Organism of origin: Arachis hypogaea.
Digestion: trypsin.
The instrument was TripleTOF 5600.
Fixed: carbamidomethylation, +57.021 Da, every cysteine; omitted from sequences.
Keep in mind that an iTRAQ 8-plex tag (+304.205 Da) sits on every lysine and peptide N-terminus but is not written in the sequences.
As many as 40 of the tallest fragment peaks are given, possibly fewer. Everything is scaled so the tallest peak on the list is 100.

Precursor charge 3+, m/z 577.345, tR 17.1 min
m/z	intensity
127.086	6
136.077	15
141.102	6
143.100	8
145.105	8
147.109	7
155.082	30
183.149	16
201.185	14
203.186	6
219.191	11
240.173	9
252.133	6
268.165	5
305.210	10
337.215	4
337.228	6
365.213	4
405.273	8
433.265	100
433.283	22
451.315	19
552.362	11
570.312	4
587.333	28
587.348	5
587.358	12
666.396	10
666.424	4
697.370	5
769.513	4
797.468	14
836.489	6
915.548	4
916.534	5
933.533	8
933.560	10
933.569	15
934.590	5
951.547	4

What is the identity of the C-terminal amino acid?
The residue is lysine (K).

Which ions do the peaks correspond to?
y1	451.315
y2	552.362
y3	666.396
y6	933.569
b1	433.265
b3	587.348
b5	797.468
b7	951.547
y6-18	915.548
y6-17	916.534
b3-17	570.312
b7-18	933.533
a1	405.273
int(PG-28)	127.086
int(PG)	155.082
int(PGP)	252.133
int(GPI)	268.165
int(PGPI)	365.213
cleaved tag	305.210

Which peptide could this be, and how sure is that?
QPGPIPGINTK (0.99)

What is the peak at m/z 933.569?
Peak m/z 933.569 -> y6: the last 6 residues (PGINTK), charge 1+.